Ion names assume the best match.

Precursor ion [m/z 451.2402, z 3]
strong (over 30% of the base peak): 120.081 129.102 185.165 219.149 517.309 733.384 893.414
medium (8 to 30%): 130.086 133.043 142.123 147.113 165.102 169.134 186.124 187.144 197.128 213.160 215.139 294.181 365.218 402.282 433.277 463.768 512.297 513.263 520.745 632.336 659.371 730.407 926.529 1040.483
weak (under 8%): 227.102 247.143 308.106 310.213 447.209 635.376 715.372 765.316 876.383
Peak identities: 120.081 = imm(F), 185.165 = a2+, 129.102 = y1-H2O+, 893.414 = y7+, 733.384 = y6+, 517.309 = y4+, 219.149 = int VF-CO, 213.160 = b2+, 147.113 = y1+, 402.282 = y3+, 1040.483 = y8+, 130.086 = y1-NH3+, 632.336 = y5+, 133.043 = imm(C(cam)), 520.745 = y8++, 447.209 = y7++, 876.383 = y7-NH3+, 308.106 = int FC[Carbamidomethyl], 247.143 = int VF, 715.372 = y6-H2O+
Match: VLVFC[Carbamidomethyl]TDDRVK (99%)
Modified residues: carbamidomethylation on C5
Calculated monoisotopic mass: 1350.6966 Da
Precursor error: +1.6 ppm
Share of listed intensity explained: 65%
Bond coverage: 8 of 10
Protein: Large ribosomal subunit protein uL1 (rplA, Q73JJ4)
Location: 71-81
Neutral mass: 1350.699 Da
Stretches of unproven order: V1-L2, R9-V10
Likely co-fragmented peptide: ITIPPVAPETGKK (3+, m/z 450.94): 215.139 = b2+, 433.277 = y4+, 659.371 = y6+, 730.407 = y7+, 926.529 = y9+

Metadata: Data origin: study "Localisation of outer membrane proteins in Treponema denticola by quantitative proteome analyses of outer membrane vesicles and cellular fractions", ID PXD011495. organism=Treponema denticola ATCC 35405. Sample conditions: strain: ATCC 35405. Cleavage enzyme: trypsin. The instrument used was Q Exactive.